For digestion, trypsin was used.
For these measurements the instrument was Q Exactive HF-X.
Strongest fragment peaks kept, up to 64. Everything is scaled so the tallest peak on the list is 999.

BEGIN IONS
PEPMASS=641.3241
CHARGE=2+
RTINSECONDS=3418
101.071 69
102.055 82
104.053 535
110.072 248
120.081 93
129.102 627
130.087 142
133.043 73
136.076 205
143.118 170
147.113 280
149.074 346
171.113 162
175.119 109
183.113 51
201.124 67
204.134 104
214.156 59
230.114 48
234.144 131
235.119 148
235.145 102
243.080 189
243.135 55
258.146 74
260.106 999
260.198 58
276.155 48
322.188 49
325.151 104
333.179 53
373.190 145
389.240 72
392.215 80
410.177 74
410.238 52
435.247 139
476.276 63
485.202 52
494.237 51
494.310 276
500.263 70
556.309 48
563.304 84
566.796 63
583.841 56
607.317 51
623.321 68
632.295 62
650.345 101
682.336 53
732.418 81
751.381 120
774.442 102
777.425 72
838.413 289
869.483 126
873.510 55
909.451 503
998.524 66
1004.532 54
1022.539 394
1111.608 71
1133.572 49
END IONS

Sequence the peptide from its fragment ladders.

Precursor: m/z 641.3241; charge: 2+; neutral mass: 1280.634 Da.

Reading from the C-terminal end, the y series starts at water plus a proton (19.018):
y1 147.113: +128.095 = K
y2 276.155: +129.042 = E
y3 389.240: +113.085 = L/I
y4 476.276: +87.036 = S
y5 563.304: +87.028 = S
y6 650.345: +87.041 = S
y7 751.381: +101.036 = T
y8 838.413: +87.032 = S
y9 909.451: +71.038 = A
y10 1022.539: +113.088 = L/I
Whole peptide (MH+) minus the last y ion: 259.10 = a mass that would fit C(+57.02) + V, or M + Q

b ladder, starting at 1.007 for a proton, read from the N-terminus:
b2 260.106: +259.099 = a mass that would fit C(+57.02) + V, or M + Q
b3 373.190: +113.084 = L/I

Combined: [259.099]LASTSSSLEK. These steps give only the mass of each gap. L stands for leucine or isoleucine, which have the same mass.

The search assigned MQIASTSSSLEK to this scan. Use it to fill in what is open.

MQ weighs 259.099, for the gap of 259.099.
The whole peptide comes to 1280.628 Da, against 1280.634 measured.

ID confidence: 0.99
Explained peaks: 147.113 is y1, 276.155 is y2, 389.240 is y3, 476.276 is y4, 563.304 is y5, 650.345 is y6, 751.381 is y7, 838.413 is y8, 909.451 is y9, 1022.539 is y10, 260.106 is b2, 373.190 is b3, 129.102 is y1-H2O, 130.087 is y1-NH3, 258.146 is y2-H2O, 1004.532 is y10-H2O, 1133.572 is y11-NH3, 566.796 is y11-H2O++, 243.080 is b2-NH3, 183.113 is internal SL-H2O, 201.124 is internal SL, 243.135 is internal LE, 101.071 is imm Q, 102.055 is imm E, 104.053 is imm M